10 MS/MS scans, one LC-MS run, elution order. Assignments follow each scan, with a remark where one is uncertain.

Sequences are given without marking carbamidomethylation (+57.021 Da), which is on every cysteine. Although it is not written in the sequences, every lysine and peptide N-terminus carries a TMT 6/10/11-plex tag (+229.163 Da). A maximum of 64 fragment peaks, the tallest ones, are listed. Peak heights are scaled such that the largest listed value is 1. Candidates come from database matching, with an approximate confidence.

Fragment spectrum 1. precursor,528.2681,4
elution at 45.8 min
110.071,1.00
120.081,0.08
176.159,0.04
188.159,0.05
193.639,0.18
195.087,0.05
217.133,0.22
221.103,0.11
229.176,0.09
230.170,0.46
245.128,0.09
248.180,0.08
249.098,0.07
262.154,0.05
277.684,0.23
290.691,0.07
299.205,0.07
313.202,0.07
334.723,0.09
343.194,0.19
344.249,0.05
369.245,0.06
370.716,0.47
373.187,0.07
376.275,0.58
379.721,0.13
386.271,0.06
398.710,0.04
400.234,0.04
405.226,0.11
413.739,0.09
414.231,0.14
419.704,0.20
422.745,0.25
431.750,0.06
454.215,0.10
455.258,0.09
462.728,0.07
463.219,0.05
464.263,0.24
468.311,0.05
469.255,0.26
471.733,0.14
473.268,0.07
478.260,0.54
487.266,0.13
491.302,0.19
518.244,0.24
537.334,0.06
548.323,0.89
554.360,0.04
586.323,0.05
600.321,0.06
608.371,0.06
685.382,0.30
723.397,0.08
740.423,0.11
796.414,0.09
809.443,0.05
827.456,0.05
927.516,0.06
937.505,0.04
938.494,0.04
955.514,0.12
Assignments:
y1	376.275
y2	491.302
y3	548.323
y4	685.382
y4²⁺	343.194
b1	386.271
b1²⁺	193.639
b5²⁺	419.704
b6²⁺	463.219
y5-NH3	796.414
y5-NH3²⁺	398.710
b2-NH3	468.311
b3-H3PO4	554.360
b3-H3PO4²⁺	277.684
b4-H3PO4²⁺	313.202
b5-H3PO4	740.423
b5-H3PO4²⁺	370.716
b6-H3PO4	827.456
b6-H3PO4²⁺	414.231
b6-H2O²⁺	454.215
b7-H3PO4	955.514
b7-H3PO4²⁺	478.260
b7-H2O²⁺	518.244
b9-H3PO4²⁺	600.321
internal-HG	195.087
internal-PF-CO	217.133
internal-PF	245.128
internal-QPF	373.187
imm H	110.071
imm F	120.081
tag ion	230.170
Peptide: RVS[+79.9663]ADSQPFQHGDK - 99%

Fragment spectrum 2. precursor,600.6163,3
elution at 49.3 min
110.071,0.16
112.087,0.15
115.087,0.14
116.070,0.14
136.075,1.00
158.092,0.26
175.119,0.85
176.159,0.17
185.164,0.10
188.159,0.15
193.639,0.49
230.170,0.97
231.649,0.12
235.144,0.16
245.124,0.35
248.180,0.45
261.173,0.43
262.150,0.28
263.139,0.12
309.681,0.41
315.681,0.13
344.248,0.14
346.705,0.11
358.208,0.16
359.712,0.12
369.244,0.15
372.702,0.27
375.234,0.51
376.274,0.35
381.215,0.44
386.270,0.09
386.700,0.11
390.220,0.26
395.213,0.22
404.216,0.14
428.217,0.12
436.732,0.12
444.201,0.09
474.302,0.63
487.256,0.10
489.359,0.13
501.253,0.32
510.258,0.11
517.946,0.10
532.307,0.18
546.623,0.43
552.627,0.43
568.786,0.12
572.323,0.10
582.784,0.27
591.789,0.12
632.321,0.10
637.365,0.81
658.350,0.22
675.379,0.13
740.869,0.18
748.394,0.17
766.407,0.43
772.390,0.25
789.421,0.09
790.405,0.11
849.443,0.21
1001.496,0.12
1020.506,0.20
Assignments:
y1	175.119
y2	262.150
y3	375.234
y4	474.302
y5	637.365
y6	766.407
b1	386.270
b1²⁺	193.639
b5²⁺	444.201
y1-NH3	158.092
y2-NH3	245.124
y3-NH3	358.208
y6-H2O	748.394
y7-CH4SO	849.443
y9-CH4SO	1020.506
b2-NH3	532.307
b3-H3PO4²⁺	309.681
b4-H3PO4	675.379
b5-H3PO4	789.421
b5-H3PO4²⁺	395.213
internal-YV-CO	235.144
internal-YV	263.139
imm R-NH3	112.087
imm Y	136.075
tag ion	230.170
Peptide: RYS[+79.9663]GNM[+15.9949]EYVISR - 99%

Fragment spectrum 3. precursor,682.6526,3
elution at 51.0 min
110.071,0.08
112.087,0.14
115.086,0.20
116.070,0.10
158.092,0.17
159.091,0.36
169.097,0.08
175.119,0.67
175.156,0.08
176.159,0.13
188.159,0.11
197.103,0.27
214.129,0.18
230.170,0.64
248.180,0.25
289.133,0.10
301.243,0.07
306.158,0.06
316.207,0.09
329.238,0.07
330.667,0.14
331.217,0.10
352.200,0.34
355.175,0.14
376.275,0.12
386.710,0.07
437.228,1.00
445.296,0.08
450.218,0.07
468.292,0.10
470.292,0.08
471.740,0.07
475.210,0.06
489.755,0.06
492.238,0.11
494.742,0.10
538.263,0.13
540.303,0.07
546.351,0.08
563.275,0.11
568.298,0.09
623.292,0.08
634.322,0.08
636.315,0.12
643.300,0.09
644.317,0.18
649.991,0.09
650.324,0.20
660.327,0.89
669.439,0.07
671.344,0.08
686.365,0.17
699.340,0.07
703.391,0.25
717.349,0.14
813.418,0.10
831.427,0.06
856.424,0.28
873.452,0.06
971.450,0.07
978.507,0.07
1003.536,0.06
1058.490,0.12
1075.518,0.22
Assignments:
y1	175.119
y2	306.158
y3	492.238
y4	563.275
y5	660.327
y5²⁺	330.667
y7	873.452
y7²⁺	437.228
y8²⁺	494.742
b1	331.217
b4	703.391
b4²⁺	352.200
y1-NH3	158.092
y2-NH3	289.133
y3-NH3	475.210
y5-NH3	643.300
y7-NH3	856.424
y8-NH3	971.450
y11-H3PO4²⁺	623.292
b2-NH3	470.292
b4-NH3	686.365
b5-H2O²⁺	386.710
b8-H3PO4	1075.518
b8-H3PO4²⁺	538.263
parent-H3PO4³⁺	649.991
internal-PA	169.097
internal-GR	214.129
internal-PAW	355.175
imm R-NH3	112.087
imm W	159.091
tag ion	230.170
Peptide: TRTDSTS[+79.9663]DGRPAWMR - 80% or TRTDS[+79.9663]TSDGRPAWMR - 15%
Localization is not certain.

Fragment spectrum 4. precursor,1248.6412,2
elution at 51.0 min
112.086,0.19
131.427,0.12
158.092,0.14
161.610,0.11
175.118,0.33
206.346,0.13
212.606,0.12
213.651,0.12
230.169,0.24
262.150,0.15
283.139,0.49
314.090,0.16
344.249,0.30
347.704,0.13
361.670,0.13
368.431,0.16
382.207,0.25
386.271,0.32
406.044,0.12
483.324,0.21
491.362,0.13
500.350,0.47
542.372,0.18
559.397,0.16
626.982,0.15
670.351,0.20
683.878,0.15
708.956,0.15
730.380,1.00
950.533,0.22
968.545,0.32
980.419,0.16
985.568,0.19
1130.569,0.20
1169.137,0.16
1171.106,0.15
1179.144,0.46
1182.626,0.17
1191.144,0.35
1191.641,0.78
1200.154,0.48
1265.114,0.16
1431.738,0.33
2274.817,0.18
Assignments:
y1	175.118
y2	262.150
y7	730.380
b1	386.271
b2	542.372
b6	985.568
y1-NH3	158.092
b6-NH3	968.545
internal-PGQ	283.139
internal-PGQV	382.207
imm R-NH3	112.086
tag ion	230.169
Peptide: RRSIQDLT[+79.9663]VTGTEPGQVSSR - 35% or RRSIQDLTVTGT[+79.9663]EPGQVSSR - 25% or RRSIQDLTVT[+79.9663]GTEPGQVSSR - 25%
Localization is not certain.

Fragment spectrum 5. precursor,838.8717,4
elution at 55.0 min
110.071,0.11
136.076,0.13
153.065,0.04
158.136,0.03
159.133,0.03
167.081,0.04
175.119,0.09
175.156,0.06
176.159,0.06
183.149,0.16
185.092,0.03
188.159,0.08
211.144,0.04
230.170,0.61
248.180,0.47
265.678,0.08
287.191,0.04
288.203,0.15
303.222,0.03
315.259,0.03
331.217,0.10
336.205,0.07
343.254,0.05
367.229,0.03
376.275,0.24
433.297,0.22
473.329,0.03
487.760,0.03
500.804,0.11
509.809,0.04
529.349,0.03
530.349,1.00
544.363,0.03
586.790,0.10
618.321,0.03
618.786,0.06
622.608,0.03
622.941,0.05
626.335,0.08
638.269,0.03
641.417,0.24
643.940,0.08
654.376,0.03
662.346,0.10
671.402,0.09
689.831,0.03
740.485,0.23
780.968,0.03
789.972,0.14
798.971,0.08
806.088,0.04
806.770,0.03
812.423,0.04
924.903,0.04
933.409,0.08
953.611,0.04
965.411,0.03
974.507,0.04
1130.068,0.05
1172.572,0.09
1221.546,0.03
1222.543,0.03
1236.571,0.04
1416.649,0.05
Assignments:
y1	376.275
y2	433.297
y3	530.349
y3²⁺	265.678
y5	740.485
b1	287.191
b4	671.402
b4²⁺	336.205
b7	974.507
b7²⁺	487.760
b9	1236.571
b9²⁺	618.786
b4-NH3	654.376
b9-CH4SO	1172.572
b15-H2O²⁺	965.411
imm H	110.071
imm Y	136.076
tag ion	230.170
Peptide: GRLDSSEM[+15.9949]DHSENEDYTM[+15.9949]SS[+79.9663]PLPGK - 35% or GRLDSSEM[+15.9949]DHS[+79.9663]ENEDYTM[+15.9949]SSPLPGK - 35% or GRLDSSEM[+15.9949]DHSENEDYTM[+15.9949]S[+79.9663]SPLPGK - 10% or GRLDSSEM[+15.9949]DHSENEDYT[+79.9663]M[+15.9949]SSPLPGK - 5%
Localization is not certain.

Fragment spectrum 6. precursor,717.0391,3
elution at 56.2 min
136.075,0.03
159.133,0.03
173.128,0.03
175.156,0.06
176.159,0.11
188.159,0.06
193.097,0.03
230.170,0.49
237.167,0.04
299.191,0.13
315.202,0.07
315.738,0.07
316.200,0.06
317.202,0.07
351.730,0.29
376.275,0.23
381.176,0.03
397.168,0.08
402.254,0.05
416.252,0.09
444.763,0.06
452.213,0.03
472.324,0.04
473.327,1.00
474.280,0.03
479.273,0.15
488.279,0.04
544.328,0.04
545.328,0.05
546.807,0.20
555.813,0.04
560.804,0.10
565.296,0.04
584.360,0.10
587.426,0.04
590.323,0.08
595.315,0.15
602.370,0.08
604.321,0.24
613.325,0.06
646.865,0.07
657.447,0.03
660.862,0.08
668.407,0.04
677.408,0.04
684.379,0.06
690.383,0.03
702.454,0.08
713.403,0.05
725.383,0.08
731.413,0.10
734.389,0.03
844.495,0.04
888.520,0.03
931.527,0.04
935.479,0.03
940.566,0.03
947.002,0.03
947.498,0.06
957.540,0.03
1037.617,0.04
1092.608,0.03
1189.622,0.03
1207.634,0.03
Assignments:
y1	376.275
y2	473.327
y2²⁺	237.167
y3	602.370
y4	731.413
y5	844.495
y6	931.527
b1	587.426
b2	702.454
b2²⁺	351.730
b3²⁺	416.252
b4	888.520
b4²⁺	444.763
y3-H2O	584.360
y4-H2O	713.403
b5-H3PO4	957.540
b5-H3PO4²⁺	479.273
b6-H3PO4²⁺	560.804
b7-H3PO4	1207.634
b7-H3PO4²⁺	604.321
b8-H3PO4²⁺	660.862
b9-H3PO4²⁺	725.383
parent-H3PO4³⁺	684.379
imm Y	136.075
tag ion	230.170
Peptide: KDEGS[+79.9663]YSLEEPK - 99%

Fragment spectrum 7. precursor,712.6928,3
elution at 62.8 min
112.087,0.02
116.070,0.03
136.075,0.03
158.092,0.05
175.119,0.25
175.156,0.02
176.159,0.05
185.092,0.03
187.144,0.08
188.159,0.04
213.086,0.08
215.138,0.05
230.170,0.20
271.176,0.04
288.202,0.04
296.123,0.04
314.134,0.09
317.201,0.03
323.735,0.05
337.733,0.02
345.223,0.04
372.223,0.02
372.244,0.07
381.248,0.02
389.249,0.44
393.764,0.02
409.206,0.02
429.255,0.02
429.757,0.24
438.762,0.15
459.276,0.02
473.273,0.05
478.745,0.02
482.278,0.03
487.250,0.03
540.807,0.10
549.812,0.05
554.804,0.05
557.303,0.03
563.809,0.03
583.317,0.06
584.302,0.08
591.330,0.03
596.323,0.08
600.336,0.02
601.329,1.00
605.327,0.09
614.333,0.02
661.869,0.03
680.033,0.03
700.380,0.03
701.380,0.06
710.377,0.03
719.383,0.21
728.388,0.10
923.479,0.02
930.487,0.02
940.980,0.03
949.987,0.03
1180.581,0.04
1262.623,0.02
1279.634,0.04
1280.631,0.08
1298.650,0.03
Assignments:
y1	175.119
y2	288.202
y3	389.249
y5	601.329
y8	930.487
y10	1180.581
b1	317.201
b2²⁺	337.733
b4²⁺	478.745
y1-NH3	158.092
y2-NH3	271.176
y3-NH3	372.223
y4-NH3	487.250
y5-H2O	583.317
y5-NH3	584.302
b3-H3PO4²⁺	372.244
b4-H3PO4²⁺	429.757
b5-H3PO4²⁺	473.273
b6-H3PO4²⁺	554.804
b7-H3PO4²⁺	605.327
b8-H3PO4²⁺	661.869
b9-H3PO4²⁺	719.383
parent-H3PO4³⁺	680.033
internal-DP-CO	185.092
internal-TL-CO	187.144
internal-DP	213.086
internal-TL	215.138
internal-PDT-H2O	296.123
internal-PDT	314.134
imm R-NH3	112.087
imm Y	136.075
tag ion	230.170
Peptide: SKS[+79.9663]DSYTLDPDTLR - 95%

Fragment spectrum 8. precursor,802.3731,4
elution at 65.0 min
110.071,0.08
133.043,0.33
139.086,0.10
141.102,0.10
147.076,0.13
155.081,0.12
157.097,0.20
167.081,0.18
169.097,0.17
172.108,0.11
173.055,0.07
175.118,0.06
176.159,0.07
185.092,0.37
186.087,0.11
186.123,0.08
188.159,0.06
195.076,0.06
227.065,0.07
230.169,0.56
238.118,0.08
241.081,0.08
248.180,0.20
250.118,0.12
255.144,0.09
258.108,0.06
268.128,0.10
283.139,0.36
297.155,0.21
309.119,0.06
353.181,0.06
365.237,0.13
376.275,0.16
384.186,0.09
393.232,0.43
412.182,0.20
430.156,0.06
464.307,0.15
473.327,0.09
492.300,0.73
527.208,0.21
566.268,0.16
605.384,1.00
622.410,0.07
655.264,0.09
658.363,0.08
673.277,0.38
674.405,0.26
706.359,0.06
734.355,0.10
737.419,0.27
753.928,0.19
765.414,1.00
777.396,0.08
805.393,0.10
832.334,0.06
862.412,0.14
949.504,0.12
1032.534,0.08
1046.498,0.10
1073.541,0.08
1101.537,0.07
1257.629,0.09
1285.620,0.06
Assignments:
y2	147.076
y7	673.277
b1	393.232
b2	492.300
b3	605.384
b4	765.414
b6	949.504
y7-H2O	655.264
b7-H2O	1032.534
a1	365.237
a2	464.307
a4	737.419
internal-PGQ	283.139
internal-PAQ	297.155
internal-PSPA	353.181
internal-SPAQ	384.186
internal-QPAD	412.182
internal-GQED	430.156
internal-PGQED	527.208
imm C(cam)	133.043
tag ion	230.169
Peptide: YVLCPSTT[+79.9663]PSPAQPADRGSPAAPGQEDGA - 40% or YVLCPST[+79.9663]TPSPAQPADRGSPAAPGQEDGA - 15% or YVLCPSTTPSPAQPADRGS[+79.9663]PAAPGQEDGA - 15% or YVLCPSTTPS[+79.9663]PAQPADRGSPAAPGQEDGA - 15%
Localization is not certain.

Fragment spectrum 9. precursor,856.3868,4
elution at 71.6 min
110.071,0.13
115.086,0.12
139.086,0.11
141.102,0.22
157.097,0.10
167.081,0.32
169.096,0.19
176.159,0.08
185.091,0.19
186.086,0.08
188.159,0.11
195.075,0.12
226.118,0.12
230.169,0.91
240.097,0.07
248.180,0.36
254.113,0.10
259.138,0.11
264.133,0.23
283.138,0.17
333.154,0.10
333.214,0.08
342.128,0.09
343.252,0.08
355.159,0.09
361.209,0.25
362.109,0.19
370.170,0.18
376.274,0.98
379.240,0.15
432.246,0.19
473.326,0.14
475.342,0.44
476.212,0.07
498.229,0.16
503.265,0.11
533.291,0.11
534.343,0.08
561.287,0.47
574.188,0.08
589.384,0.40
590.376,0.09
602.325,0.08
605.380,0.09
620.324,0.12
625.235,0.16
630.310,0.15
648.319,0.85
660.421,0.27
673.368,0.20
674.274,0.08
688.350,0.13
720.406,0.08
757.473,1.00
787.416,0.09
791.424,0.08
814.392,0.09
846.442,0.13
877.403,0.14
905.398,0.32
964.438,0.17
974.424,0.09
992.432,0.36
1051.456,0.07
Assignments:
y1	376.274
y2	475.342
y3	589.384
y4	660.421
y5	757.473
y5²⁺	379.240
b1	361.209
b2	432.246
b3	561.287
b4	648.319
b6	905.398
b7	992.432
b4-H2O	630.310
b7-H2O	974.424
a1	333.214
a3	533.291
a4	620.324
a6	877.403
a7	964.438
internal-PA-CO	141.102
internal-SP-CO	157.097
internal-SP-H2O	167.081
internal-PA	169.096
internal-SP	185.091
internal-GQ	186.086
internal-QP	226.118
internal-PAN	283.138
internal-PDE	342.128
internal-PPS[+79.9663]	362.109
internal-PSGQ	370.170
internal-PSGQQ	498.229
internal-PPS[+79.9663]PD	574.188
tag ion	230.169
Peptide: MAESPCSPSGQQPPS[+79.9663]PPS[+79.9663]PDELPANVK - 50% or MAESPCSPS[+79.9663]GQQPPS[+79.9663]PPSPDELPANVK - 20% or MAESPCSPS[+79.9663]GQQPPSPPS[+79.9663]PDELPANVK - 15%
Localization is not certain.

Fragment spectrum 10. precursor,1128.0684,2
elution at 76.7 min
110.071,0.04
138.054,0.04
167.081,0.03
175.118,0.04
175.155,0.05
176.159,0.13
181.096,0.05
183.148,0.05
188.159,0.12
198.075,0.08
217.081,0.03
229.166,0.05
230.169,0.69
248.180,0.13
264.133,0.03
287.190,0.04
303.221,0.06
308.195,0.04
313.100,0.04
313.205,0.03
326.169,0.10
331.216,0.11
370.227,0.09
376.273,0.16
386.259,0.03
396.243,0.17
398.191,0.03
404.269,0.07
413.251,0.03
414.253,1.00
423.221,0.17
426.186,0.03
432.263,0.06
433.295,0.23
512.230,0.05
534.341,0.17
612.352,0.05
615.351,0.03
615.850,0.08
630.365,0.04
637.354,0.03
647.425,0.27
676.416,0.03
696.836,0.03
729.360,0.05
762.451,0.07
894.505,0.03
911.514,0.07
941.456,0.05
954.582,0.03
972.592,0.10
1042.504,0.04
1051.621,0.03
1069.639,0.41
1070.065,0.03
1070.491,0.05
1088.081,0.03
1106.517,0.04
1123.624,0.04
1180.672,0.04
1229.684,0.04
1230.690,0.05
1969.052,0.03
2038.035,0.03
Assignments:
y1	376.273
y2	433.295
y3	534.341
y4	647.425
y5	762.451
y7	972.592
y8	1069.639
b1	331.216
b2	432.263
b4	630.365
y7-H2O	954.582
y8-H2O	1051.621
y9-H2O	1180.672
b2-H2O	414.253
b4-H2O	612.352
a1	303.221
a2	404.269
internal-PPL	308.195
internal-PLD	326.169
internal-PPLD	423.221
internal-PPLDLT	637.354
tag ion	230.169
Peptide: TTPTMS[+79.9663]EEPPLDLTGK - 85% or TT[+79.9663]PTMSEEPPLDLTGK - 10%
Localization is not certain.

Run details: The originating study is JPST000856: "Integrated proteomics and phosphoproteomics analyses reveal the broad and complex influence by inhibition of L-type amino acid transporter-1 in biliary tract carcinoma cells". Species: Homo sapiens. Recorded for this sample: strain: KKU-213; material: biliary tract cancer cells; extract: IMAC phosphopeptide enrichment. The digestion used trypsin. MS/MS acquired on Q Exactive.